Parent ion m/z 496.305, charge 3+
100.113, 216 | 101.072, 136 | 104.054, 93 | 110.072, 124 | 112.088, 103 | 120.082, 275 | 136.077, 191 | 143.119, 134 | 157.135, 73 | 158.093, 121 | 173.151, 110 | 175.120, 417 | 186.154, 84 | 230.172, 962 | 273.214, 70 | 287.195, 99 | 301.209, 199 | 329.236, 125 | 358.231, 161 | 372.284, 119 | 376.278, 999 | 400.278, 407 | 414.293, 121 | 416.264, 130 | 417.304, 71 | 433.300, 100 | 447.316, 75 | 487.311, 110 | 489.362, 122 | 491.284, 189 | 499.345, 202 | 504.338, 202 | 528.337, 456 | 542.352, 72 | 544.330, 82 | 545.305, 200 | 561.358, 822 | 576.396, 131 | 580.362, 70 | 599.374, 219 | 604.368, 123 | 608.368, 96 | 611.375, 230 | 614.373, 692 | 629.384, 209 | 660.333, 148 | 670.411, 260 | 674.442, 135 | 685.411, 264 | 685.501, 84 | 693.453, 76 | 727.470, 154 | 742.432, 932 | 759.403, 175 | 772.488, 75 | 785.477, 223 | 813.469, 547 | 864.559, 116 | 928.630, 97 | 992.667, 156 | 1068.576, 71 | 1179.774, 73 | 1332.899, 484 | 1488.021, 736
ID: [TMT6plex]-GLVDAGALGQK[TMT6plex]
How sure: 99%
Calculated mass: 1485.8921 Da
Intensity explained: 47%
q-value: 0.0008
Precursor neutral mass: 1485.893 Da
Order not shown by the fragments: none
Matched peaks:
376.28	y1
504.34	y2
561.36	y3
674.44	y4
287.20	b1
400.28	b2
499.35	b3
614.37	b4
685.41	b5
742.43	b6
813.47	b7
487.31	y2-17
544.33	y3-17
785.48	y6-17
372.28	a2
101.07	Q immonium
230.17	tag ion

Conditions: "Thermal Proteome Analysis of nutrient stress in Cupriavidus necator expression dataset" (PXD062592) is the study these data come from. The biological source of the sample is Cupriavidus necator H16. Protease for the digest: trypsin. The experiment used Q Exactive as its mass spectrometer. Multiply charged fragments may be listed at their singly charged m/z, since the data were charge-deconvoluted.